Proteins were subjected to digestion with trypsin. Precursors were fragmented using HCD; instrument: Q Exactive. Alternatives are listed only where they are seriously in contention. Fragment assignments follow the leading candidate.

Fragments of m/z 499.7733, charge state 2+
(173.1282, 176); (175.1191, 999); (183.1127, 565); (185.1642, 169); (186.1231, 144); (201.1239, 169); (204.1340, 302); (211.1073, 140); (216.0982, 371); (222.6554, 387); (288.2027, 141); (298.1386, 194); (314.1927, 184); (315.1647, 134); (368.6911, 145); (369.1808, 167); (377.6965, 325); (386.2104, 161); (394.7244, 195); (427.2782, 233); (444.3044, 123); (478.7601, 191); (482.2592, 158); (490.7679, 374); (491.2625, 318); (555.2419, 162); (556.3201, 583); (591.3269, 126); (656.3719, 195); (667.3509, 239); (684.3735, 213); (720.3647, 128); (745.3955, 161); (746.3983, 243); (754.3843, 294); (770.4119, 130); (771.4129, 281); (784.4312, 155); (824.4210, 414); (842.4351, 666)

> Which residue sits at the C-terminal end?
R, that is, arginine.

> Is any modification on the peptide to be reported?
Yes, the peptide carries cyclisation to pyroglutamate on the N-terminus.

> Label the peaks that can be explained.
175.1191 = y1, 444.3044 = y3, 394.7244 = y6++, 211.1073 = b2, 298.1386 = b3, 555.2419 = b5, 824.4210 = b7, 314.1927 = y2-NH3, 427.2782 = y3-NH3, 556.3201 = y4-NH3, 684.3735 = y5-NH3, 771.4129 = y6-NH3, 386.2104 = y6-NH3++, 183.1127 = a2, 490.7679 = precursor-H2O++, 491.2625 = precursor-NH3++, 216.0982 = int(SQ), 315.1647 = int(VSQ)

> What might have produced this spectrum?
(-17.03)-QVSQELRR - 0.98

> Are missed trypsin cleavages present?
Missed sites: 1, after R7.

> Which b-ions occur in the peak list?
b2, b3, b5 and b7.

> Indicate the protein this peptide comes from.
Respiratory burst oxidase homolog protein C (LOC104225555, A0A1U7WN43, Nicotiana sylvestris), residues 127 to 134 (not unique: other genes encoding it, 3).

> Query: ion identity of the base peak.
The annotation at m/z 175.1191 is y1, which stands for the last residue (R), charge 1+.